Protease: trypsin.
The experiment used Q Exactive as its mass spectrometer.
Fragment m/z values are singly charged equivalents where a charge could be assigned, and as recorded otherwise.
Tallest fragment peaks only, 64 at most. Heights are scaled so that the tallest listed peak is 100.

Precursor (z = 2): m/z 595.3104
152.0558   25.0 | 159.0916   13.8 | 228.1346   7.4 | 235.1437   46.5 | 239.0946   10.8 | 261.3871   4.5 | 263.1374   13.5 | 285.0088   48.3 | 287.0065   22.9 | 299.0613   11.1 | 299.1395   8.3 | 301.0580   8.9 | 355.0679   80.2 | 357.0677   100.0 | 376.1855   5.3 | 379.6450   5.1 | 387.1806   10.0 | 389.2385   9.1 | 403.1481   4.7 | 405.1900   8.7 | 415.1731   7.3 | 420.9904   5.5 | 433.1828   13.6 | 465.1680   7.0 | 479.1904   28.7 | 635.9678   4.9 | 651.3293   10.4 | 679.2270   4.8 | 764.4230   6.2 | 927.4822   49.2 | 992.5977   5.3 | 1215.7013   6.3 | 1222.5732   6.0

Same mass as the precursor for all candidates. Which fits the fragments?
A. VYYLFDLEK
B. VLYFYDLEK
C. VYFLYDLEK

Choice A, VYYLFDLEK. Matched b and y ions: 5 for A, 1 for B and 3 for C.

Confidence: high, 99%
Marked peaks: a(2)+ = 235.1437 | b(2)+ = 263.1374 | int LFD = 376.1855 | y(3)+ = 389.2385 | y(5)+ = 651.3293 | y(6)+ = 764.4230 | y(7)+ = 927.4822